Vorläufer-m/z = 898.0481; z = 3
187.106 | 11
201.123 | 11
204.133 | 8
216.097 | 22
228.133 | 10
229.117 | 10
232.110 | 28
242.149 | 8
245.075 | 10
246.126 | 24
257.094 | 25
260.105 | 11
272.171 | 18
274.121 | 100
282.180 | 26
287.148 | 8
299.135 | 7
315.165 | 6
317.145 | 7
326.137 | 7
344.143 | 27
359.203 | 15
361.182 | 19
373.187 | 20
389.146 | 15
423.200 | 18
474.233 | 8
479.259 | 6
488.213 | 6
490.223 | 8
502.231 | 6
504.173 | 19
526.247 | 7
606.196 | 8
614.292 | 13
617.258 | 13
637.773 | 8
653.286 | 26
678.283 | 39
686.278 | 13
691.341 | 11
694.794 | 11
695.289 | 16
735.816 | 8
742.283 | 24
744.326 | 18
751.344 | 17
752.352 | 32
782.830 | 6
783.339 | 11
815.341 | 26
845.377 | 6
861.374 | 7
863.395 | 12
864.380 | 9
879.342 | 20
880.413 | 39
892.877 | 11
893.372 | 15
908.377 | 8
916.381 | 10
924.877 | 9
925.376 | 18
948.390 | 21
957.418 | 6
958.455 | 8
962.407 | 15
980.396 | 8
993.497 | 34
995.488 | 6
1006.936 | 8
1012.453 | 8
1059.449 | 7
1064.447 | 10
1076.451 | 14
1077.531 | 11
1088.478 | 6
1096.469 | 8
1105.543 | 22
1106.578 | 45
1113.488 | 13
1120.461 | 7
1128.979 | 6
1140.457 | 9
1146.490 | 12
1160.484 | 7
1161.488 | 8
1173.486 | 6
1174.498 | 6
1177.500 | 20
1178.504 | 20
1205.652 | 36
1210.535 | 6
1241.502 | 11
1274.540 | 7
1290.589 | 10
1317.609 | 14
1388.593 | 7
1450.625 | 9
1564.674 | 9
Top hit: LC(cam)VEDVQGYNC(cam)LTNFHGM(ox)DM(ox)TR
Chance of being right: 99%
Competing matches: none
Modifications: carbamidomethylation on C2, carbamidomethylation on C11, oxidation on M18 and oxidation on M20
Calculated mass: 2691.1186 Da
Mass error: +1.4 ppm
Explained intensity: 38%
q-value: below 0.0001
Protein match: Small ribosomal subunit protein eS1 (PHATRDRAFT_17545, B7FPM3)
Order not fixed by the main ion series: L1-C2, V6-Q7, G8-N10, C11-L12, N14-F15, G17-D19, M20-R22
Peak annotations:
mz,ion
246.126,a2
274.121,b2
344.143,internal-VED
359.203,y3-CH4SO
373.187,b3
389.146,internal-C(cam)VE
423.200,y3
474.233,a4
502.231,b4
504.173,internal-C(cam)VED
617.258,b5
678.283,y6-CH4SO
742.283,y6
815.341,y7-CH4SO
879.342,y7
892.877,y15-CH4SO^2
893.372,y15-CH4SO^2 M+1
924.877,y15^2
925.376,y15^2 M+1
962.407,y8-CH4SO
980.396,y16-NH3^2
1076.451,y9-CH4SO
1140.457,y9
1160.484,y19^2
1161.488,b10-NH3
1177.500,y10-CH4SO
1178.504,b10
1241.502,y10
1290.589,y11-CH4SO

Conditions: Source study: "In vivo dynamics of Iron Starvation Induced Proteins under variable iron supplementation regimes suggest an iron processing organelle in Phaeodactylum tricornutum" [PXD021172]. The biological source of the sample is Phaeodactylum tricornutum. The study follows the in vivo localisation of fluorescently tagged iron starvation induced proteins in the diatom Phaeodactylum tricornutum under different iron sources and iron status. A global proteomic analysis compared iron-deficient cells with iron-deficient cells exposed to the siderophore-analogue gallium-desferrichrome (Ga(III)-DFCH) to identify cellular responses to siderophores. The sample: material: cells. The proteins underwent trypsin digestion. The peptides were measured on Q Exactive Plus.